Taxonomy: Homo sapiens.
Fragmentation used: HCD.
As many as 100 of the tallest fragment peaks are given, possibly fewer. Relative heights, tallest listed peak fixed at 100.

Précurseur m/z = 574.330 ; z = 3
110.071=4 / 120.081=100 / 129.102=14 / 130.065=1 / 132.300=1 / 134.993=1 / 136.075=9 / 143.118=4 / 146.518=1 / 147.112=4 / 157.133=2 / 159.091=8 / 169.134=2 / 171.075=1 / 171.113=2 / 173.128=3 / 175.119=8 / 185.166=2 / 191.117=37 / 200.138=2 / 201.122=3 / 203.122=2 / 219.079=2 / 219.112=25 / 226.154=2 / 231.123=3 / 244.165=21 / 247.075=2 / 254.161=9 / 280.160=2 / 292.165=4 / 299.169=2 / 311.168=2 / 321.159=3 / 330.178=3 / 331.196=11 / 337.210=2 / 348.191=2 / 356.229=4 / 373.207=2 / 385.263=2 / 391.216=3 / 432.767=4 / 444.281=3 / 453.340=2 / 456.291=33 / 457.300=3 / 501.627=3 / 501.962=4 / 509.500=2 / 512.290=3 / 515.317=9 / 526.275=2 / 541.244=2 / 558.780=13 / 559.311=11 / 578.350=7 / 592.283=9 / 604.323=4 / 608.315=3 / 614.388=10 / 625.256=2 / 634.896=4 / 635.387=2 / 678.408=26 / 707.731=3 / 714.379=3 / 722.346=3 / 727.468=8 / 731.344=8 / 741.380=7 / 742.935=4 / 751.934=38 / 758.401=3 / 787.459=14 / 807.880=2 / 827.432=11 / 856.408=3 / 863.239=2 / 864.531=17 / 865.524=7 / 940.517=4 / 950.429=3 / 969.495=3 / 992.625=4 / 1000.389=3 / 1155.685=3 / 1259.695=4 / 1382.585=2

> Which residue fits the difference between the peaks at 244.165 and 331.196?
Subtraction gives 87.031, which matches the residue mass of serine (S) (87.032).

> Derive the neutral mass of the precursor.
The expression (m/z − 1.00728) × 3 evaluates to 1719.968 Da.

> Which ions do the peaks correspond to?
110.071: imm H
120.081: imm F
129.102: y1-H2O
136.075: imm Y
143.118: int VA-CO
147.112: y1
171.113: int VA
173.128: int SL-CO
191.117: a2
201.122: int SL
219.112: b2
226.154: y2-H2O
244.165: y2
292.165: int YK
330.178: int FSL-H2O
331.196: y3
348.191: int FSL
432.767: y8++
444.281: y4
501.627: y13+++
501.962: y13+++ M+1
515.317: y5
578.350: y10++
614.388: y6
634.896: y11++
678.408: y12++
727.468: y7
742.935: y13-H2O++
751.934: y13++
787.459: y14++
864.531: y8
992.625: y9
1155.685: y10
1259.695: b11-H2O

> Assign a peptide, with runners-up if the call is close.
  FAFSLYKHLVALSPK (0.99)